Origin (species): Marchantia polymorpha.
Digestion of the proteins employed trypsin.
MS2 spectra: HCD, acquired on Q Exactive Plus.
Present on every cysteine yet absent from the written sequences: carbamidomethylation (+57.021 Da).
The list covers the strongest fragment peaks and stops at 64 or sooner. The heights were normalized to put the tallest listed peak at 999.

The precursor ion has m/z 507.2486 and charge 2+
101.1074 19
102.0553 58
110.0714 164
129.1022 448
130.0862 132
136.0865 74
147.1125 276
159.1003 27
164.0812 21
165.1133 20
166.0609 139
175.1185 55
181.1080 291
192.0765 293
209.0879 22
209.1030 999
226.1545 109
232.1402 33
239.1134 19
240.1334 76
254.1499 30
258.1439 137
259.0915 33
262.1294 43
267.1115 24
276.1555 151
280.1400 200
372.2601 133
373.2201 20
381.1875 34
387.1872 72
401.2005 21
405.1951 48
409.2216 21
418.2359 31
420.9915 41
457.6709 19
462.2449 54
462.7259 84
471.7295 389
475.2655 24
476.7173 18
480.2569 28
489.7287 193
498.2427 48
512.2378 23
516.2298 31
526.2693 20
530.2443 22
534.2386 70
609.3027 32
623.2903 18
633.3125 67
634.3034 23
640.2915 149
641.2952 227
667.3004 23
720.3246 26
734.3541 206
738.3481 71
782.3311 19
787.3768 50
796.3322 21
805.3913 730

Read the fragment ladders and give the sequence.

For precursor m/z 507.2486 and charge 2+: neutral mass 1012.483 Da.

The y series is read from the C-terminus and starts from water plus a proton (19.018):
y1 147.1125: +128.0947 = K
y2 276.1555: +129.0430 = E
y3 405.1951: +129.0396 = E
y4 534.2386: +129.0435 = E
y5 633.3125: +99.0739 = V
y6 734.3541: +101.0416 = T
y7 805.3913: +71.0372 = A
Taking the last y ion from MH+ leaves 208.10 = possibly A + H

b-ion series, N-terminus onward, starting at 1.007 (a proton):
b2 209.1030: +208.0957 = possibly A + H
b3 280.1400: +71.0370 = A
b4 381.1875: +101.0475 = T
b5 480.2569: +99.0694 = V
b6 609.3027: +129.0458 = E
b7 738.3481: +129.0454 = E
Last b ion to MH+ minus water: 257.13 = possibly A + W, or E + K, or R + T

So far the sequence reads (208.0957 Da)ATVEEEK, with masses in place of the unread parts.

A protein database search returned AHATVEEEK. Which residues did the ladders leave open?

AH accounts for the 208.0957 gap (calc. 208.096).
Whole peptide: calculated 1012.483 Da, measured 1012.483.

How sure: confident
Peak assignments: 101.11: immonium K, 102.06: immonium E, 110.07: immonium H, 129.10: y1-H2O, 130.09: y1-NH3, 147.11: y1, 181.11: a2, 209.10: b2, 258.14: y2-H2O, 259.09: int(EE), 262.13: b3-H2O, 276.16: y2, 280.14: b3, 381.19: b4, 387.19: y3-H2O, 401.20: int(ATVE), 405.20: y3, 409.22: int(HATV), 462.24: b5-H2O, 462.73: y8-H2O(2+), 471.73: y8(2+), 480.26: b5, 498.24: parent-H2O(2+), 516.23: y4-H2O, 534.24: y4, 609.30: b6, 633.31: y5, 720.32: b7-H2O, 734.35: y6, 738.35: b7, 787.38: y7-H2O, 805.39: y7